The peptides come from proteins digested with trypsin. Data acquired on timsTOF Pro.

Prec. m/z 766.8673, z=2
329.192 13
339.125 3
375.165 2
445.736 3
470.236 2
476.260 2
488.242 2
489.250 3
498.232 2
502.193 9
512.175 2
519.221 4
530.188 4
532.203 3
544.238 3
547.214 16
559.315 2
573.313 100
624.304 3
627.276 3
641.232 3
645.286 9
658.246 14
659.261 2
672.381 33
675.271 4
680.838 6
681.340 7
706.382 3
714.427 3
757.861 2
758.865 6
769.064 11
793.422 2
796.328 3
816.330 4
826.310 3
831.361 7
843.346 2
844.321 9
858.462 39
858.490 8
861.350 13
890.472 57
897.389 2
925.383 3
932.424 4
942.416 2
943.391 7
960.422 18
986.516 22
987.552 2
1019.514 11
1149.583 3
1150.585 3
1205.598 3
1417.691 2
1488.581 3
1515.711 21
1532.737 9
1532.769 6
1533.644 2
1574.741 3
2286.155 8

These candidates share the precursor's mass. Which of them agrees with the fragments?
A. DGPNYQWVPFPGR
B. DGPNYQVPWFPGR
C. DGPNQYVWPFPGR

DGPNYQWVPFPGR, choice A.

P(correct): 99%
Fragment assignments: y3 = 329.192; y4 = 476.260; y5 = 573.313; y6 = 672.381; y7 = 858.462; y8 = 986.516; y9 = 1149.583; y11^2 = 680.838; y12 = 1417.691; b5 = 547.214; b6 = 675.271; b7 = 861.350; b8 = 960.422; b5-NH3 = 530.188; b6-NH3 = 658.246; b7-H2O = 843.346; b7-NH3 = 844.321; b8-H2O = 942.416; b8-NH3 = 943.391; a5 = 519.221; a8 = 932.424; parent-H2O^2 = 757.861; PNY internal = 375.165; y11^2 iso1 = 681.340; y9 iso1 = 1150.585